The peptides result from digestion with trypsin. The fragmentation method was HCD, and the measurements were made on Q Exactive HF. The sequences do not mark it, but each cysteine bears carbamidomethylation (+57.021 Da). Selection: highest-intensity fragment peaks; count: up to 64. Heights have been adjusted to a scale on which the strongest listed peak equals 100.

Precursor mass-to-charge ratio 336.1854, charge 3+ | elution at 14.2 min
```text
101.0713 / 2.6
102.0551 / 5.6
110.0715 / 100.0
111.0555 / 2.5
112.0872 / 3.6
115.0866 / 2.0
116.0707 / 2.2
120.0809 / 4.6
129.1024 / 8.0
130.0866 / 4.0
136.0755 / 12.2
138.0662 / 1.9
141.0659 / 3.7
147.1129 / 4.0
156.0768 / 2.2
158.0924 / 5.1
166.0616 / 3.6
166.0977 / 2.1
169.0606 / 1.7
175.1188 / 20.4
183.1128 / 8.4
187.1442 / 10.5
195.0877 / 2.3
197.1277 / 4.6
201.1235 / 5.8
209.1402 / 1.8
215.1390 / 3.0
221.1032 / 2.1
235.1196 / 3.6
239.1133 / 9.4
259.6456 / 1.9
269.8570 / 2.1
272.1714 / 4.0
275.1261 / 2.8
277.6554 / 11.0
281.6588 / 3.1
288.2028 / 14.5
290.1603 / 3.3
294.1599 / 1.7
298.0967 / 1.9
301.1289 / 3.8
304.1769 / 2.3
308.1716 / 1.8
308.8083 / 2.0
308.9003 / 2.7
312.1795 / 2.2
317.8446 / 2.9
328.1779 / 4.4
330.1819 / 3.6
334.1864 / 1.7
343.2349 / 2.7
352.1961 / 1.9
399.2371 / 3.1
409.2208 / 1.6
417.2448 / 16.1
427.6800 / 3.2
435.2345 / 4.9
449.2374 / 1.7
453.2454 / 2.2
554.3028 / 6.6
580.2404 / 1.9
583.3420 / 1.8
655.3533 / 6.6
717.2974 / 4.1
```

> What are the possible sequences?
HTLTHEIR, 99%

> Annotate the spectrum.
mz,ion
102.0551,imm. E
110.0715,imm. H
111.0555,b2-H2O++
112.0872,imm. R-NH3
158.0924,y1-NH3
175.1188,y1
187.1442,int TL-CO
197.1277,int TL-H2O
215.1390,int TL
221.1032,b2-H2O
239.1133,b2
277.6554,y4++
288.2028,y2
328.1779,y5++
330.1819,parent-H2O+++
334.1864,b3-H2O
352.1961,b3
399.2371,y3-H2O
417.2448,y3
435.2345,b4-H2O
453.2454,b4
554.3028,y4
655.3533,y5